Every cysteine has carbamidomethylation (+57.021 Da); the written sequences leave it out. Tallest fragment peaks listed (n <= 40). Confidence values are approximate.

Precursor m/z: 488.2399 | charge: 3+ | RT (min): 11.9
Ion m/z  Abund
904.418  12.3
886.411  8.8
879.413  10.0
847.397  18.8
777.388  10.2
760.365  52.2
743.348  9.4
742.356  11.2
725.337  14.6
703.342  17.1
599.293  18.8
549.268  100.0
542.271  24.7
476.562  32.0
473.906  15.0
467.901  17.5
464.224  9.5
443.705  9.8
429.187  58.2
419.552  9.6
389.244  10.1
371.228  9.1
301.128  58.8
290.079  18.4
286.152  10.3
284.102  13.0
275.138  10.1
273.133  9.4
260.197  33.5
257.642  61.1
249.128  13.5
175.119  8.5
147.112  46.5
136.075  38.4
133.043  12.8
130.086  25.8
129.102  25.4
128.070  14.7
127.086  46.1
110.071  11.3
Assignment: YHQIGSGK[+43.0058]CEIK - highly likely
Modifications: carbamylation on K8
Monoisotopic mass: 1461.7034 Da
Error: -3.8 ppm
Bond coverage: 9 of 11
Neutral mass: 1461.698 Da
Ion assignments:
- 549.268: y4
- 301.128: b2
- 429.187: b3
- 760.365: y6-NH3
- 147.112: y1
- 136.075: immonium Y
- 260.197: y2
- 130.086: y1-NH3
- 129.102: y1-H2O
- 542.271: b4
- 599.293: b5
- 847.397: y7-NH3
- 290.079: internal CE
- 703.342: y5-NH3
- 725.337: b7-H2O
- 133.043: immonium C(cam)
- 904.418: y8-NH3
- 110.071: immonium H
- 777.388: y6
- 275.138: y4²⁺
- 743.348: b7
- 273.133: a2
- 371.228: y3-H2O

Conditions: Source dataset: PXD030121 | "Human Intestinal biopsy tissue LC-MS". Species: Homo sapiens. Conditions of this sample: material: colon biopsy tissue; clinical group: severe ulcerative colitis; treatment: none (no infliximab history). Peptides were generated by digestion with trypsin. Spectra were recorded on Orbitrap Exploris 480 using HCD fragmentation.